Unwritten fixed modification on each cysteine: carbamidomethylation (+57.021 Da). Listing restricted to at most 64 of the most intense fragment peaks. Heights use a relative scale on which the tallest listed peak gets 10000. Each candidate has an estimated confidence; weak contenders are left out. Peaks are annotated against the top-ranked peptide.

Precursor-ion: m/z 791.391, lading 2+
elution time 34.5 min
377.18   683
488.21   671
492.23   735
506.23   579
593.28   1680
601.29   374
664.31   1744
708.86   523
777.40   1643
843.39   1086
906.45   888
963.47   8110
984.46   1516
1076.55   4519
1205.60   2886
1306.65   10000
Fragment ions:
377.18  b3
488.21  b4-H2O
492.23  y4
506.23  b4
593.28  y5
601.29  b5-H2O
664.31  y6
708.86  y13-H2O++
777.40  y7
906.45  y8
963.47  y9
1076.55  y10
1205.60  y11
1306.65  y12
Assignment: FQTEIGELATEESK 99%
Modifications: none
Calculated mass: 1580.7570 Da
Measured neutral mass: 1580.767 Da
Order not shown by the fragments: F1-Q2, E11-K14

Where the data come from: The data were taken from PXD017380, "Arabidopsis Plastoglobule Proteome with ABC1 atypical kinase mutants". In terms of species, the sample is from Arabidopsis thaliana. Recorded for this sample: strain: Col-0; time: 2.5 weeks growth; medium: soil, 16 hour photoperiod. Proteolysis: trypsin. Instrument = Q Exactive.